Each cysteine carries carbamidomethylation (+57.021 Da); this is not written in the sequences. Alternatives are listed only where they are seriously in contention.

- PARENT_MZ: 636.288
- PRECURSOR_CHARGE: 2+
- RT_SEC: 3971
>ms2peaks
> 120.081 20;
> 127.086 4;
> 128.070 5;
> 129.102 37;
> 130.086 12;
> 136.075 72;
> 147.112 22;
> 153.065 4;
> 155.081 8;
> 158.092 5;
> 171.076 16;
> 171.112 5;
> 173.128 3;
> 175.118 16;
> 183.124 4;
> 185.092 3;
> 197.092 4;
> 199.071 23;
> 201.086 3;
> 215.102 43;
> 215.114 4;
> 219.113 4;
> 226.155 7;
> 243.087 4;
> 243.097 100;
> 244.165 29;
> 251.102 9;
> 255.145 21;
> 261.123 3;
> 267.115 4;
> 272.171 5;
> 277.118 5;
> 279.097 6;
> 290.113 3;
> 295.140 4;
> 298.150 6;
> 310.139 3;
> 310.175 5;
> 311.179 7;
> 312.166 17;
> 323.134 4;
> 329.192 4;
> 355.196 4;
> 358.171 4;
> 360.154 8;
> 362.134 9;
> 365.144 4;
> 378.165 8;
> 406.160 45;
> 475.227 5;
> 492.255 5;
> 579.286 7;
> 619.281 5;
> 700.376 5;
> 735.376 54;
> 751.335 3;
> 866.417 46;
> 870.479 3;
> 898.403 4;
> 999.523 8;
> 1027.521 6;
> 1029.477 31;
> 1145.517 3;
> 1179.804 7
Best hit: [+26.0157]-TDYMVGSYGPR, 0.90
Modified residues: an acetaldehyde adduct on the N-terminus
Backbone bonds with an ion: 9 of 10
Taxon: Homo sapiens
Explained peaks:
* 127.086 = internal GP-CO
* 128.070 = b1
* 136.075 = immonium Y
* 155.081 = internal GP
* 158.092 = y1-NH3
* 175.118 = y1
* 215.102 = a2
* 243.097 = b2
* 251.102 = internal SY
* 255.145 = y2-NH3
* 272.171 = y2
* 279.097 = internal DY
* 311.179 = y3-H2O
* 312.166 = y3-NH3
* 329.192 = y3
* 365.144 = internal GSYG
* 378.165 = a3
* 406.160 = b3
* 475.227 = y4-NH3
* 492.255 = y4
* 579.286 = y5
* 619.281 = y6-NH3
* 735.376 = y7
* 866.417 = y8
* 1029.477 = y9

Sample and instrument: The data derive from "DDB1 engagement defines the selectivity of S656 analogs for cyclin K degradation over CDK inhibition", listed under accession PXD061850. Sample source (organism): Homo sapiens. Sample conditions: strain: OCI-AML5; material: cells. Digested with trypsin. Recorded with HCD fragmentation (instrument: Q Exactive HF).